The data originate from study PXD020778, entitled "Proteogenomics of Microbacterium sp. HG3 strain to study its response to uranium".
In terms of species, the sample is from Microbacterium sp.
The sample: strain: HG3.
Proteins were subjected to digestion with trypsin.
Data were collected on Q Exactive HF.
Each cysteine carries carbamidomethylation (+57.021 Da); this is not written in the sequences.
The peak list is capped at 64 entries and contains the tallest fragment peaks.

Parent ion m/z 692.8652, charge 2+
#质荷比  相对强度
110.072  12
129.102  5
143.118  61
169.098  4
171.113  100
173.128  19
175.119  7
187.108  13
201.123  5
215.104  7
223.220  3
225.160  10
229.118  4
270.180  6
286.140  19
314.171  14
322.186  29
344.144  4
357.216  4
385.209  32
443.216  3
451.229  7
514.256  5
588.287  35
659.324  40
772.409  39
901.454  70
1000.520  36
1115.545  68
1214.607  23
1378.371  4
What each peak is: 175.119 y1 +R, 322.186 y2 +F, 451.229 y3 +E, 588.287 y4 +H, 659.324 y5 +A, 772.409 y6 +L, 901.454 y7 +E, 1000.520 y8 +V, 1115.545 y9 +D, 1214.607 y10 +V, 171.113 b2 +VA, 270.180 b3 +V, 385.209 b4 +D, 143.118 a2, 187.108 int VD-CO, 201.123 int VE-CO, 215.104 int VD, 229.118 int VE, 286.140 int AVD, 314.171 int VDV, 344.144 int DVE, 443.216 int VDVE, 110.072 imm. H
Sequences that fit:
* VAVDVELAHEFR - 99%
Modifications: none; Elemental formula: C62H97N17O19; Precursor mass error: +0.9 ppm; Matched intensity: 92%; Bonds covered: 10 of 11; From protein: Glutamine--fructose-6-phosphate transaminase (Isomerizing) (glmS, A0ACD4B807); Residues: 324-335; Observed mass: 1383.716 Da